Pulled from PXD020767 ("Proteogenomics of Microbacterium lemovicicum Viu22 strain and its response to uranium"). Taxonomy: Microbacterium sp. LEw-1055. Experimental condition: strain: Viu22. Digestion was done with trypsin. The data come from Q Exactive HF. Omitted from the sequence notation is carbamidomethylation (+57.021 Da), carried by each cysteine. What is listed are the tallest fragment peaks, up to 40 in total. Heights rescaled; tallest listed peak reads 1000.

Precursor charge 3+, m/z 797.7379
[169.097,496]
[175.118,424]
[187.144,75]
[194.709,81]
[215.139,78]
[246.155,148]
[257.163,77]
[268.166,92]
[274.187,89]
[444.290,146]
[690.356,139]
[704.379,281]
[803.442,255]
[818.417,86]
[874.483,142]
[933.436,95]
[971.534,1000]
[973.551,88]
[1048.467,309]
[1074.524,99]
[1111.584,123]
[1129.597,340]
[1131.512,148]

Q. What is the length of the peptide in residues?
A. Residue count: 23.

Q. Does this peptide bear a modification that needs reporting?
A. No.

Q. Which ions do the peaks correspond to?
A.
* 175.118 = y1+ +R
* 274.187 = y2+ +V
* 444.290 = y4+ +AV
* 704.379 = y6+ +ME
* 803.442 = y7+ +V
* 874.483 = y8+ +A
* 971.534 = y9+ +P
* 1129.597 = y11+ +GT
* 690.356 = b6+
* 818.417 = b8+ +AG
* 933.436 = b9+ +D
* 1048.467 = b10+ +D
* 257.163 = y2-NH3+
* 1111.584 = y11-H2O+
* 1131.512 = b11-H2O+
* 169.097 = internal PA
* 187.144 = internal TL-CO
* 215.139 = internal TL
* 268.166 = internal PAV

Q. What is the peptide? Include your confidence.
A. {"YRDALAAGDDTLGTPAVMEAVVR": 0.99}